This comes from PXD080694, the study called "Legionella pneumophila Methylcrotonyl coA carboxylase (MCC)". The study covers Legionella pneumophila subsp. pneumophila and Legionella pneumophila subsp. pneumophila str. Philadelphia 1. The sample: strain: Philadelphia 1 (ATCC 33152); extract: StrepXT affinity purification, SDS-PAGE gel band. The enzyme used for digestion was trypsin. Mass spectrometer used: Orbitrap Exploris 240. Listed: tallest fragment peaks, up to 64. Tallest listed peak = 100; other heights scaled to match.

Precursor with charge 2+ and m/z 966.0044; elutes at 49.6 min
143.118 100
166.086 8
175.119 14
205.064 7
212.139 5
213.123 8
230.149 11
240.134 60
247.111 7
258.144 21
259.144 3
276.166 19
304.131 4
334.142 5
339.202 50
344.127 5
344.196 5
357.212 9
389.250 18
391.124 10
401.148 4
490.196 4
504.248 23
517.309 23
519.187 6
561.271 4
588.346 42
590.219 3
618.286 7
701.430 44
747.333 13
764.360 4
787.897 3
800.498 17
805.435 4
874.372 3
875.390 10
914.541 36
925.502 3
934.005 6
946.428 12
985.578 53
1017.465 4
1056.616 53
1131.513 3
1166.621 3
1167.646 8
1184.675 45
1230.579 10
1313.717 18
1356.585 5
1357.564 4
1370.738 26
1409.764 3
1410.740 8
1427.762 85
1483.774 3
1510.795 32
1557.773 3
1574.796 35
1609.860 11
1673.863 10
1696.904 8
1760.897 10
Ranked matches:
- (+57.02)-ISVM(+15.99)GGEQAANVLAQITR | strong, 85%
PTMs: carbamidomethylation on the N-terminus and oxidation on M4; Molecular formula: C80H139N25O28S; Calculated monoisotopic mass: 1929.9942 Da; Cleavages seen: 17 of 17; Protein match: Propionyl CoA carboxylase beta subunit (lpg1827, Q5ZUH1); Position in protein: 442-459; Organism: Legionella pneumophila
Fragment assignments: a(1) = 143.118, y(14) = 1427.762, b(2)-H2O = 240.134, y(10) = 1056.616, y(9) = 985.578, b(3)-H2O = 339.202, y(11) = 1184.675, y(6) = 701.430, y(5) = 588.346, y(8) = 914.541, y(15) = 1574.796, y(15)-CH4SO = 1510.795, y(13) = 1370.738, b(4) = 504.248, y(4) = 517.309, b(2) = 258.144, y(2) = 276.166, y(12) = 1313.717, y(3) = 389.250, y(7) = 800.498, y(1) = 175.119, b(7) = 747.333, b(9) = 946.428, a(2) = 230.149, y(16)-CH4SO = 1609.860, b(8) = 875.390, b(12) = 1230.579, y(16) = 1673.863, y(17) = 1760.897, b(3) = 357.212, y(17)-CH4SO = 1696.904, y(11)-NH3 = 1167.646, y(14)-NH3 = 1410.740, b(6) = 618.286, int(VM(+15.99)) = 247.111, int(M(+15.99)G) = 205.064, precursor-CH4SO 2+ = 934.005, int(SVM(+15.99)) = 334.142, b(10) = 1017.465, b(5) = 561.271, int(VM(+15.99)G) = 304.131, y(15)-NH3 = 1557.773, y(15) 2+ = 787.897, b(11) = 1131.513